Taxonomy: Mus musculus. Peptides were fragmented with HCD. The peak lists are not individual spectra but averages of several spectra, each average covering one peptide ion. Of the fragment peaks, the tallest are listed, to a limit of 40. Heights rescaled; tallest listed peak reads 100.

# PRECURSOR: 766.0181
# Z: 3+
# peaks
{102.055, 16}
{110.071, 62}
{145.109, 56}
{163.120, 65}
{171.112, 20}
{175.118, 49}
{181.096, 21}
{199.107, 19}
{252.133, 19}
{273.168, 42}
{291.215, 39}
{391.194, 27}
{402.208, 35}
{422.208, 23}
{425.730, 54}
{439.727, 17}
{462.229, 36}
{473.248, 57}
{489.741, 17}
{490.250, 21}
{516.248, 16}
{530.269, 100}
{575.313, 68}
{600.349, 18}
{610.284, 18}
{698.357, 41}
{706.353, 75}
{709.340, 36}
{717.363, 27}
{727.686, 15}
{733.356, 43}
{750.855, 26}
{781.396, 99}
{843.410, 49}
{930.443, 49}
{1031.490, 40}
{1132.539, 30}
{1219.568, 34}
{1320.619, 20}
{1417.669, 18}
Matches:
1. (+144.10)-QEAGPAT(+79.97)PTSTTSHMLASER (99%)
Modified residues: an iTRAQ 4-plex tag on the N-terminus and phosphorylation on T7
Calculated mass: 2295.0324 Da
Bond coverage: 17 of 19
Residues whose order the peaks leave open: P5-A6, S18-E19
What each peak is: imm. E = 102.055, imm. H = 110.071, intact tag = 145.109, internal-PT-CO = 171.112, y1 = 175.118, internal-PT-H2O = 181.096, internal-PT = 199.107, b1 = 273.168, y3 = 391.194, b2 = 402.208, y7++ = 422.208, y4 = 462.229, b3 = 473.248, y9++ = 516.248, b4 = 530.269, y5 = 575.313, y11++ = 610.284, b6 = 698.357, y6 = 706.353, y13++ = 709.340, precursor-H3PO4+++ = 733.356, y14-H3PO4++ = 750.855, b7-H3PO4 = 781.396, y7 = 843.410, y8 = 930.443, y9 = 1031.490, y10 = 1132.539, y11 = 1219.568, y12 = 1320.619, y13 = 1417.669